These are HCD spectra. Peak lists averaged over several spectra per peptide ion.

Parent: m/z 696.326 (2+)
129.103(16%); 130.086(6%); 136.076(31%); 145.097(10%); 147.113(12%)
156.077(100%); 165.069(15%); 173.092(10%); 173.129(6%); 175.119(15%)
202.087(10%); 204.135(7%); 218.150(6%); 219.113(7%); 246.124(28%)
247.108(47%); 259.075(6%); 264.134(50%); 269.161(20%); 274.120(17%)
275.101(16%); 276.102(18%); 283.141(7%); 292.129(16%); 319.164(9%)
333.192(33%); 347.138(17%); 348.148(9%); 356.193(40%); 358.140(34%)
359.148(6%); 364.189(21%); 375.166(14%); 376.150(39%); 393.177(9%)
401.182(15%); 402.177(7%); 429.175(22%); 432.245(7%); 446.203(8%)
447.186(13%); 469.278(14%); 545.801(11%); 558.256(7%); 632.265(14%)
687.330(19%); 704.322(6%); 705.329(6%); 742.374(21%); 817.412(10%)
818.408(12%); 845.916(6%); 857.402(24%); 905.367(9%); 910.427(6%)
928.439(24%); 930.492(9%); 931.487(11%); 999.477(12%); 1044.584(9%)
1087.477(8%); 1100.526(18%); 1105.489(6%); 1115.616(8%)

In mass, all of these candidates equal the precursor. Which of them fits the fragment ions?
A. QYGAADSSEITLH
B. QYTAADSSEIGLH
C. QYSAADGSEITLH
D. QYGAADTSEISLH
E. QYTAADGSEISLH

(E)
Matched b and y ions by option: 4 for A, 9 for B, 4 for C, 6 for D and 11 for E.

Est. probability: 99%
Peak labels:
Y immonium: 136.076
internal-TA-CO: 145.097
y1: 156.077
internal-TA: 173.092
a2: 264.134
y2: 269.161
b2-H2O: 274.120
b2-NH3: 275.101
b2: 292.129
y3: 356.193
b3-H2O: 375.166
b3-NH3: 376.150
b3: 393.177
b4-H2O: 446.203
b4-NH3: 447.186
y4: 469.278
b6-H2O: 632.265
y7: 742.374
y8: 857.402
b9-H2O: 905.367
y9-H2O: 910.427
y9: 928.439
y10: 999.477
y11: 1100.526
b11-H2O: 1105.489